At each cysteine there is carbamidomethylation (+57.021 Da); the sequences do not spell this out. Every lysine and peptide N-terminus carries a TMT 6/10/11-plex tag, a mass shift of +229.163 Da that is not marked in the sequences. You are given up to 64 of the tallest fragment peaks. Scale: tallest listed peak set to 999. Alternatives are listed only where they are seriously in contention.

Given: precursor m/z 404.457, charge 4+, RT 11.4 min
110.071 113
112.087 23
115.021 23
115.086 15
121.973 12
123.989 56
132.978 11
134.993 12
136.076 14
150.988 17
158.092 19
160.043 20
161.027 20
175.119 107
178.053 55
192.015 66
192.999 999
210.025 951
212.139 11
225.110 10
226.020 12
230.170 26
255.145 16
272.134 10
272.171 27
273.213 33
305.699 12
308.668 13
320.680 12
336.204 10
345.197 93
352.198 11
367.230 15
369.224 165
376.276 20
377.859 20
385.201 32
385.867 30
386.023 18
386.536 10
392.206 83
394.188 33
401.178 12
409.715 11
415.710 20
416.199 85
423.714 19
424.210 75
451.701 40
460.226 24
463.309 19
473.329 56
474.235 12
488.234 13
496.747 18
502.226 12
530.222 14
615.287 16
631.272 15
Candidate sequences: {"DDRTEERDPPR": "99%"}
Mods: only the fixed ones
Molecular formula: C62[13C]4H108N21[15N]O25
Theoretical neutral mass: 1613.7961 Da
Explained intensity: 23%
What each peak is: imm(R-NH3) (112.087), y1-NH3 (158.092), y1 (175.119), intact tag (230.170), y2-NH3 (255.145), y2 (272.171), b3++ (308.668), y5++ (320.680), b1 (345.197), y3-NH3 (352.198), y3 (369.224), b7+++ (377.859), y6++ (385.201), y9+++ (385.867), internal ERD (401.178), b8+++ (416.199), b5++ (423.714), y10+++ (424.210), b2 (460.226), b6++ (488.234), internal DRTE (502.226), internal EERD (530.222), b8-NH3++ (615.287)

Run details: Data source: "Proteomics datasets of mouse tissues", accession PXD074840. Material from Mus musculus was analysed. The sample: strain: C57BL/6N; sex: male and female mixed in TMT set. The sample was digested using trypsin. Spectra were acquired by HCD fragmentation; the instrument was Orbitrap Exploris 240.